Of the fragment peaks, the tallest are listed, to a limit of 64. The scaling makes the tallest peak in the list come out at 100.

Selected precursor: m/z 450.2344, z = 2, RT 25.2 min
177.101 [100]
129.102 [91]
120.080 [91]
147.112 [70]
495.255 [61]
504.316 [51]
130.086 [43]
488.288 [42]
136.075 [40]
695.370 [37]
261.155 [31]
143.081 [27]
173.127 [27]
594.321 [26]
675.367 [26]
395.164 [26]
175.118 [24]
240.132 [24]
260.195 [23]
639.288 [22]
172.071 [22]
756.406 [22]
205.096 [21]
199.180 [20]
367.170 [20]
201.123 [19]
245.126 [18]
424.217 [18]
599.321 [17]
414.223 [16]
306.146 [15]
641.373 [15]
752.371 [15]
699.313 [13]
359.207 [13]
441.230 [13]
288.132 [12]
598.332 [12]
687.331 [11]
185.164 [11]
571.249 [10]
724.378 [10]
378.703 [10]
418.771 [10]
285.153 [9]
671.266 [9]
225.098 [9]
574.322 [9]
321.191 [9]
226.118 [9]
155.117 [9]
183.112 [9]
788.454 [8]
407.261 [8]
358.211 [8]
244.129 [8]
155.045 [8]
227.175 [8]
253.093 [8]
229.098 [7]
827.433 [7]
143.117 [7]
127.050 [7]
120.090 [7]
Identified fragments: 120.080: imm F; 129.102: y(1)-H2O; 130.086: y(1)-NH3; 136.075: imm Y; 147.112: y(1); 173.127: int. TV-CO; 177.101: a(2); 183.112: int. TV-H2O; 201.123: int. TV; 205.096: b(2); 244.129: y(2)-NH3; 261.155: y(2); 288.132: b(3)-H2O; 306.146: b(3); 424.217: y(3); 441.230: precursor-H2O++; 495.255: y(4); 594.321: y(5); 695.370: y(6)
Best hit: GFTVAYNK
Certainty: 0.99
PTMs: none; Calculated mass: 898.4549 Da; Error: -0.7 ppm; Intensity explained: 52%; Backbone bonds with an ion: 6 of 7; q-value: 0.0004; Precursor neutral mass: 898.454 Da; Stretches of unproven order: G1-F2

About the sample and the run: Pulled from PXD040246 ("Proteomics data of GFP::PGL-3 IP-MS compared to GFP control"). The sample comes from Caenorhabditis elegans. Sample details: material: embryos; treatment: heat stress (26 °C); extract: GFP-Trap immunoprecipitation. Proteins were cut into peptides with trypsin. How were the spectra acquired? On Orbitrap Exploris 480, using HCD.